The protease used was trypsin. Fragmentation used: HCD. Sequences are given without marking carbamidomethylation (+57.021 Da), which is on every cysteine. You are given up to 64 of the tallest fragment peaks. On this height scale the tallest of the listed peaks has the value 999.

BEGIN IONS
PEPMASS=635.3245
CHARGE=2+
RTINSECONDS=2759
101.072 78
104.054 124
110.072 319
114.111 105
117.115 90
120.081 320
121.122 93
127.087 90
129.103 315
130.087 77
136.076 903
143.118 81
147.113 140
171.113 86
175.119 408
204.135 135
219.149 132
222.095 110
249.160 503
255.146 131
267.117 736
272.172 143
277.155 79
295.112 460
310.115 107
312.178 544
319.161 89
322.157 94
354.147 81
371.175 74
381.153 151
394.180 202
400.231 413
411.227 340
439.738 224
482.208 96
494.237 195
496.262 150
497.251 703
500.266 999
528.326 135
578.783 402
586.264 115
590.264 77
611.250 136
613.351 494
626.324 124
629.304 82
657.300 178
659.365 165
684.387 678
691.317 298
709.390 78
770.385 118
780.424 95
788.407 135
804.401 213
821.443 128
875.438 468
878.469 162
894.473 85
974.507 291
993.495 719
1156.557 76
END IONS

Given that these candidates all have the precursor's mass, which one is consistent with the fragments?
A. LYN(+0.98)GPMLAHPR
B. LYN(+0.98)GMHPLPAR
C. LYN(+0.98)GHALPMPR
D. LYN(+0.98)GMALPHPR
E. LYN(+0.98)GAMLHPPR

C

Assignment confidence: 99%
Peak labels: 175.119 (y1); 272.172 (y2); 500.266 (y4); 613.351 (y5); 684.387 (y6); 821.443 (y7); 411.227 (y7(2+)); 878.469 (y8); 439.738 (y8(2+)); 993.495 (y9); 497.251 (y9(2+)); 1156.557 (y10); 578.783 (y10(2+)); 277.155 (b2); 586.264 (b5); 657.300 (b6); 770.385 (b7); 255.146 (y2-NH3); 249.160 (a2); 629.304 (a6); 626.324 (parent-H2O(2+)); 310.115 (internal N(+0.98)GH); 381.153 (internal N(+0.98)GHA); 104.054 (Imm-M); 110.072 (Imm-H); 136.076 (Imm-Y)
Probable co-eluting peptide: MYVALTYDHR, 2+, precursor 634.81. Ions: 295.112 (b2); 312.178 (y2); 394.180 (b3); 691.317 (y5); 804.401 (y6); 875.438 (y7); 974.507 (y8)